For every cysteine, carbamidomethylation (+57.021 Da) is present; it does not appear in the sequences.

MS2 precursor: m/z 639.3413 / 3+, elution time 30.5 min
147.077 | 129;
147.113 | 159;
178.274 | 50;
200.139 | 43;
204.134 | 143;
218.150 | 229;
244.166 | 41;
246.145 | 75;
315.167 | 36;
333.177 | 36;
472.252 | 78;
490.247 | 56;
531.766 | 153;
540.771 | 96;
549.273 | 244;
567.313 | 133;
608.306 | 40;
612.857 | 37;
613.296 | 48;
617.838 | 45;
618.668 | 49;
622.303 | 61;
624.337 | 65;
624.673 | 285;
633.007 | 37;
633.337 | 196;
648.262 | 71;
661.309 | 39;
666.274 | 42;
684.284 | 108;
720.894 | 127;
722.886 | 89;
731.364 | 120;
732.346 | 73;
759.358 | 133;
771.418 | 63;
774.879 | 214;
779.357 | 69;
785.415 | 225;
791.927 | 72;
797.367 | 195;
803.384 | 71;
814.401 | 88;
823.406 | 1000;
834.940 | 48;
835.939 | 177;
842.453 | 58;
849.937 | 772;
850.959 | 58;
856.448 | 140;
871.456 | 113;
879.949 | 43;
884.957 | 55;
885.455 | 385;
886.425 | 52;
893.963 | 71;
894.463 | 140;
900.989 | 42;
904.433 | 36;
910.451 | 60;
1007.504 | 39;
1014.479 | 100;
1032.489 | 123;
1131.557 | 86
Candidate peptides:
  LRSDLERLQLSEEEAK | 0.90
Calculated monoisotopic mass: 1915.0011 Da | Mass error: +0.5 ppm | Bond coverage: 6 of 15 | Protein match: Unconventional myosin-Va (MYO5A, Q9Y4I1) | Residues: 964-979 | Species: Homo sapiens | Precursor neutral mass: 1915.002 Da
Fragment ions:
147.077 | 129 n/a;
147.113 | 159 y1;
178.274 | 50 n/a;
200.139 | 43 y2-H2O;
204.134 | 143 n/a;
218.150 | 229 y2;
244.166 | 41 n/a;
246.145 | 75 n/a;
315.167 | 36 n/a;
333.177 | 36 n/a;
472.252 | 78 b4;
490.247 | 56 n/a;
531.766 | 153 n/a;
540.771 | 96 n/a;
549.273 | 244 n/a;
567.313 | 133 n/a;
608.306 | 40 n/a;
612.857 | 37 b10++;
613.296 | 48 n/a;
617.838 | 45 n/a;
618.668 | 49 n/a;
622.303 | 61 n/a;
624.337 | 65 n/a;
624.673 | 285 n/a;
633.007 | 37 n/a;
633.337 | 196 prec-H2O+++;
648.262 | 71 n/a;
661.309 | 39 n/a;
666.274 | 42 n/a;
684.284 | 108 n/a;
720.894 | 127 b12++;
722.886 | 89 y12++;
731.364 | 120 n/a;
732.346 | 73 n/a;
759.358 | 133 n/a;
771.418 | 63 n/a;
774.879 | 214 n/a;
779.357 | 69 n/a;
785.415 | 225 b13++;
791.927 | 72 n/a;
797.367 | 195 n/a;
803.384 | 71 n/a;
814.401 | 88 n/a;
823.406 | 1000 n/a;
834.940 | 48 n/a;
835.939 | 177 n/a;
842.453 | 58 n/a;
849.937 | 772 b14++;
850.959 | 58 n/a;
856.448 | 140 n/a;
871.456 | 113 n/a;
879.949 | 43 n/a;
884.957 | 55 n/a;
885.455 | 385 b15++;
886.425 | 52 n/a;
893.963 | 71 n/a;
894.463 | 140 n/a;
900.989 | 42 n/a;
904.433 | 36 n/a;
910.451 | 60 n/a;
1007.504 | 39 n/a;
1014.479 | 100 n/a;
1032.489 | 123 n/a;
1131.557 | 86 n/a

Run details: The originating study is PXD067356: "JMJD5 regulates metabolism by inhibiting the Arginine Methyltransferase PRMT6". Species listed for the study: Homo sapiens and Mus musculus. Experimental condition: genotype: JMJD5 catalytically dead mutant. The protease here was trypsin. Instrument and fragmentation method: Orbitrap Fusion Lumos, HCD.